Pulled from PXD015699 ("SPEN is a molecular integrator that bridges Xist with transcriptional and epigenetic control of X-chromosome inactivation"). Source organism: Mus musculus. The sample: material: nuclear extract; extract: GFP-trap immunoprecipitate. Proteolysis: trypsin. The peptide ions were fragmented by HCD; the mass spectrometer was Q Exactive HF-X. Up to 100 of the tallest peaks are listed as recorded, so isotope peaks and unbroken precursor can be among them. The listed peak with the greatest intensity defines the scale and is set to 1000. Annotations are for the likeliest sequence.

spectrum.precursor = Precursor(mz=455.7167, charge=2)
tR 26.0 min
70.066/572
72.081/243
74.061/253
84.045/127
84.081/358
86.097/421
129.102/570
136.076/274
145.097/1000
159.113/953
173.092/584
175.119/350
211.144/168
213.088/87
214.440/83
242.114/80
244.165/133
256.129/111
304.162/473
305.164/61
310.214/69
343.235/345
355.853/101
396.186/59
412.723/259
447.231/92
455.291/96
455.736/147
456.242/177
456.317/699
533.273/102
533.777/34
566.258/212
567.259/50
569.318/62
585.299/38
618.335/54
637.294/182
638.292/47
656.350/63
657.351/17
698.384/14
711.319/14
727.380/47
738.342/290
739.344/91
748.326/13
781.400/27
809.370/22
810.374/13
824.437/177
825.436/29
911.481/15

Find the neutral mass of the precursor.
With 1.00728 as the proton mass, (m/z − 1.00728) × 2 = 909.419 Da.

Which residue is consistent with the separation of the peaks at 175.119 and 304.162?
Observed difference: 129.043. Matching residue: glutamate (E). Residue mass: 129.043.

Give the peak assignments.
175.119: y1
304.162: y2
566.258: y4
637.294: y5
738.342: y6
173.092: b2
396.186: y7-18^2+
256.129: b3-18
74.061: a1
145.097: a2
84.045: imm(E-18)
305.164: y2 isotope
567.259: y4 isotope
638.292: y5 isotope
739.344: y6 isotope

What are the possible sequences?
TATAFDER (99%)

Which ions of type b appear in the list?
b2.

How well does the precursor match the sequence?
Calculated m/z: 455.7169; error: -0.4 ppm.

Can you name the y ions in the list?
y1, y2, y4, y5 and y6.